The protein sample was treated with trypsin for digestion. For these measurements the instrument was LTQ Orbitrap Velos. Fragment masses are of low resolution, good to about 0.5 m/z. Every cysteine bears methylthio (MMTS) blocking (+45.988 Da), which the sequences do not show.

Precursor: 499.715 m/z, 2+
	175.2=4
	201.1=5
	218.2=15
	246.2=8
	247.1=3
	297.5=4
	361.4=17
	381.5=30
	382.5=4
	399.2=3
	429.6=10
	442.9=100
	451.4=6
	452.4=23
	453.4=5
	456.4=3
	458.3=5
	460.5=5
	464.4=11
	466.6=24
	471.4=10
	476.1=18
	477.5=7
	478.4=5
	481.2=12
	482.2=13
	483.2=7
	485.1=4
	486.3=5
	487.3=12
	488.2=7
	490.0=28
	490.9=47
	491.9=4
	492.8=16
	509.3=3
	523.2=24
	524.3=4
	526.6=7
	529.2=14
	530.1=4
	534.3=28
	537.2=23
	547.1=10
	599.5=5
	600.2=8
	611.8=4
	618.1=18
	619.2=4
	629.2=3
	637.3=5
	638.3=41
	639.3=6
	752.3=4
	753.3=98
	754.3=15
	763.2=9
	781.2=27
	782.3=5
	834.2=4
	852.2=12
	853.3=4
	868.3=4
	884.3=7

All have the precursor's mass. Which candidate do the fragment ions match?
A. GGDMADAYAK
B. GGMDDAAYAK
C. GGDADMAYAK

The answer is B. Counting the matched b and y ions gives 12 for A, 16 for B and 10 for C.

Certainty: confident, 99%
Identified fragments: 201.1 y2-NH3; 218.2 y2; 246.2 b3; 442.9 y8(2+); 471.4 y9(2+); 476.1 b5; 490.9 parent-H2O(2+); 523.2 y5; 524.3 y5 iso1; 529.2 b6-H2O; 530.1 b6-H2O iso1; 547.1 b6; 600.2 b7-H2O; 618.1 b7; 619.2 b7 iso1; 638.3 y6; 639.3 y6 iso1; 753.3 y7; 754.3 y7 iso1; 763.2 b8-H2O; 781.2 b8; 782.3 b8 iso1; 834.2 b9-H2O; 852.2 b9; 853.3 b9 iso1; 884.3 y8